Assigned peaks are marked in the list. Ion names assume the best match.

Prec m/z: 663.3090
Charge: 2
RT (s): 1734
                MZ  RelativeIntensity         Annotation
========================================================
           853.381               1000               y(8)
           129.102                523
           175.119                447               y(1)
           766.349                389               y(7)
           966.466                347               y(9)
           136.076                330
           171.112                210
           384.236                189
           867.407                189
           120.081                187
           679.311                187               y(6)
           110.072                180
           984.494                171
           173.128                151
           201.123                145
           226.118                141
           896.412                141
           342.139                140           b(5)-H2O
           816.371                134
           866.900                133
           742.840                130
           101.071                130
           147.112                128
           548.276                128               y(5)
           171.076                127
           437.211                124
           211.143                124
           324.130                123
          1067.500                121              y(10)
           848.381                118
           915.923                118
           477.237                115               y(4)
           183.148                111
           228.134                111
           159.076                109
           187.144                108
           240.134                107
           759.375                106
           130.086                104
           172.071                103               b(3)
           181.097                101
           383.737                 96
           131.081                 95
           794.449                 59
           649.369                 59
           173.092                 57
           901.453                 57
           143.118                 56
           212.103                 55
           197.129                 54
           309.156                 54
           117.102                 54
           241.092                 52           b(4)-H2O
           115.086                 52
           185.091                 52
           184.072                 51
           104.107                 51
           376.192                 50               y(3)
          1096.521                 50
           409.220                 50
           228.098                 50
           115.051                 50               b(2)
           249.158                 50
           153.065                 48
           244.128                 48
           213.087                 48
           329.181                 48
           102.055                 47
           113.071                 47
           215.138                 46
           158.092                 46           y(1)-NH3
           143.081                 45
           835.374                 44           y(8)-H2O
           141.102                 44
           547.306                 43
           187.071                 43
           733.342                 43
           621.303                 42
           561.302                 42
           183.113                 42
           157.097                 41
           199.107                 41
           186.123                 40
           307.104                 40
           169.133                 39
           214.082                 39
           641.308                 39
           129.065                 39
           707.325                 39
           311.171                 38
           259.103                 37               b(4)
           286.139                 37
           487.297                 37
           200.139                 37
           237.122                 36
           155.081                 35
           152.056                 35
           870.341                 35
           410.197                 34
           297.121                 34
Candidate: GGGSTLSSMATNSR (confident)
Modified residues: none
Chemical formula: C50H88N18O22S
Precursor mass error: -0.5 ppm
Matched intensity: 31%
Cleavages seen: 11 of 13
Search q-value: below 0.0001
Source protein: RRM domain-containing protein (PANT1444_LOCUS9762, A0A7S0EK12)
Position in protein: 70-83
Organism: Phaeocystis antarctica
Observed mass: 1324.603 Da
Stretches of unproven order: N12-S13

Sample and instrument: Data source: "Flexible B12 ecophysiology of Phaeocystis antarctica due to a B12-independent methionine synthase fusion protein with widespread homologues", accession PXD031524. The sample was obtained from Phaeocystis antarctica. Enzymatic digestion was performed using trypsin. Instrument | Q Exactive.